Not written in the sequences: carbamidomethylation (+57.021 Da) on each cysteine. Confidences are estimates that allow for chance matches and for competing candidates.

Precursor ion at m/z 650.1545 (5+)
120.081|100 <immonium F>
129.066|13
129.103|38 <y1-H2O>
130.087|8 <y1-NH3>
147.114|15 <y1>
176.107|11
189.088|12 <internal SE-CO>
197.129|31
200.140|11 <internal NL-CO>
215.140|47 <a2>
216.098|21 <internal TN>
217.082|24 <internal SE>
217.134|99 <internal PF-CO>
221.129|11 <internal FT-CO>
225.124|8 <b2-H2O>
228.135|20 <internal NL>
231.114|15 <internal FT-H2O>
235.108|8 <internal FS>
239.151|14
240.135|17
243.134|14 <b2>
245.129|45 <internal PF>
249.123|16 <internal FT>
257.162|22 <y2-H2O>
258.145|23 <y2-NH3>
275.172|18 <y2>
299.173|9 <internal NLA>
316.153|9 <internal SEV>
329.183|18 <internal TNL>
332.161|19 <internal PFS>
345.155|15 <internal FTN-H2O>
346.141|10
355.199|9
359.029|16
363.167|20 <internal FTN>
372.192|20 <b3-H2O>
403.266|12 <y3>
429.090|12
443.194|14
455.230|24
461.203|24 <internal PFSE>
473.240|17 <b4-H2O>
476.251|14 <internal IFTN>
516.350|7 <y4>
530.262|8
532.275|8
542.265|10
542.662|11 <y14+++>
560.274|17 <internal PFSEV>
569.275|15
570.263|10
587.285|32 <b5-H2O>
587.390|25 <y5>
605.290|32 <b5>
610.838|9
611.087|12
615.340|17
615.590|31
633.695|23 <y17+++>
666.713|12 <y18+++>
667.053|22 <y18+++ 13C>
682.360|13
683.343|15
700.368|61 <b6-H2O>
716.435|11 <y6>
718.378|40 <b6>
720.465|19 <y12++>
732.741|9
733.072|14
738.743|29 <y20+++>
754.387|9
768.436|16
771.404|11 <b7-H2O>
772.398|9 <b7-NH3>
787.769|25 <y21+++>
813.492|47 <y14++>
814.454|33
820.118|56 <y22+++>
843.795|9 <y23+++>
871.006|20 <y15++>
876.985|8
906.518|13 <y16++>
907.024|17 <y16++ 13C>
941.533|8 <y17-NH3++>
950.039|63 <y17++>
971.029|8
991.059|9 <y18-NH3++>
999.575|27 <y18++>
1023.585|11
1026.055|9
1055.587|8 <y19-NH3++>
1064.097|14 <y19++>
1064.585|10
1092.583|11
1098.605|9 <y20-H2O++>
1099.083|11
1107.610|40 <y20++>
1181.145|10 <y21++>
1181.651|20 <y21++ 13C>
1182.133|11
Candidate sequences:
1) EIFTNLAPFSEVSADGEKRVLNLEALKQK (prob. 99%)
Elemental formula: C145H236N38O46; Theoretical neutral mass: 3245.7296 Da; Neutral mass: 3245.736 Da

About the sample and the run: The sample comes from Homo sapiens. The digestion used trypsin. The fragments were produced by HCD.